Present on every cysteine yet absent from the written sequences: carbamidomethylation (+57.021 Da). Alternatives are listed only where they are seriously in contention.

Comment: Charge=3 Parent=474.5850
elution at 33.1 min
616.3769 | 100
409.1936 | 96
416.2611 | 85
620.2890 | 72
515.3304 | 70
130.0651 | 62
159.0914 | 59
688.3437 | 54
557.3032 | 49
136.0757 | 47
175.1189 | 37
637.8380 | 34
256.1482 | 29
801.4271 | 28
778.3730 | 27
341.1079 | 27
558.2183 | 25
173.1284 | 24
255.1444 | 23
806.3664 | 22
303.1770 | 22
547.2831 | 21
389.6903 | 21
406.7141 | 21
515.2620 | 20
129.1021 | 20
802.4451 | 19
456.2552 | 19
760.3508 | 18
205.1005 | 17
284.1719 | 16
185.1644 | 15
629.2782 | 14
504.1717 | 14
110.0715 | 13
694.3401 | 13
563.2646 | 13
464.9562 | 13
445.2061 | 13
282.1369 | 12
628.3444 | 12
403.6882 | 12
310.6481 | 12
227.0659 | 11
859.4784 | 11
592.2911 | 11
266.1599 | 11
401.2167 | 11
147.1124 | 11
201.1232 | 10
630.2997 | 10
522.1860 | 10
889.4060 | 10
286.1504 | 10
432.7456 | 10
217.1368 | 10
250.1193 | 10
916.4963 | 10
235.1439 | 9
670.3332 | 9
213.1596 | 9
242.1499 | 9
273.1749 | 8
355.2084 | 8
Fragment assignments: y1 +R = 175.1189, y2 +Q = 303.1770, y3 +I = 416.2611, y4 +V = 515.3304, y5 +T = 616.3769, y7 +GW = 859.4784, y8 +G = 916.4963, b3 +RHD = 409.1936, b3²⁺ = 205.1005, b5 +PG = 563.2646, b5²⁺ = 282.1369, b6 +G = 620.2890, b6²⁺ = 310.6481, b7 +W = 806.3664, b7²⁺ = 403.6882, y2-NH3 = 286.1504, b8-H2O = 889.4060, b8-H2O²⁺ = 445.2061, a6 = 592.2911, a7 = 778.3730, TV-CO internal = 173.1284, VI-CO internal = 185.1644, TV internal = 201.1232, VI internal = 213.1596, IQ internal = 242.1499, imm H = 110.0715, imm W = 159.0914
Peptide call: RHDPGGWTVIQR
Confidence: confident
Lower-ranked matches: -
PTMs: none
Formula: C62H96N22O17
Monoisotopic mass: 1420.7324 Da
Cleavages seen: 9 of 11
Precursor neutral mass: 1420.733 Da
Order not shown by the fragments: R1-D3

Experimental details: Organism: Homo sapiens. Peptides were fragmented with HCD.